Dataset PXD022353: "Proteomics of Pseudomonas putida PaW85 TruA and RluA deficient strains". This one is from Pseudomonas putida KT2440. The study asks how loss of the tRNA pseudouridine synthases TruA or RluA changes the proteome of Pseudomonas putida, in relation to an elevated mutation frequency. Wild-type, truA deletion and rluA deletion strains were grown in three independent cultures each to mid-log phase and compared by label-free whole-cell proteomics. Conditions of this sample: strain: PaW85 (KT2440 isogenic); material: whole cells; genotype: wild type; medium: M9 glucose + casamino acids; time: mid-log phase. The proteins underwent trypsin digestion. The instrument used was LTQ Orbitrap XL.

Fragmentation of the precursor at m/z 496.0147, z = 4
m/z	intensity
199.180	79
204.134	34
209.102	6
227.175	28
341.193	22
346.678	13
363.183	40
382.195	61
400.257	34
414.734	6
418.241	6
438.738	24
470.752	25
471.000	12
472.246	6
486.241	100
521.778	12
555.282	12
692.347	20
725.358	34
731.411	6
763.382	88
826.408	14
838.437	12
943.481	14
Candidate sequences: {"TPVREGADIVDANDKPVGK": "90%"}
Precursor error: +1.0 ppm
Explained intensity: 22%
Cleavages seen: 7 of 18
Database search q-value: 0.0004
Protein: aminomethyltransferase (gcvT-I, Q88P67)
Protein positions: 299-317
Species: Pseudomonas putida
Order not fixed by the main ion series: P2-D8, A12-K15, P16-V17, G18-K19
Peak labels: 204.134 [y2+], 400.257 [y4+], 414.734 [y8++], 470.752 [y18++++], 471.000 [y18++++ M+1], 472.246 [y9++], 521.778 [y10++], 826.408 [b8+], 943.481 [y9+]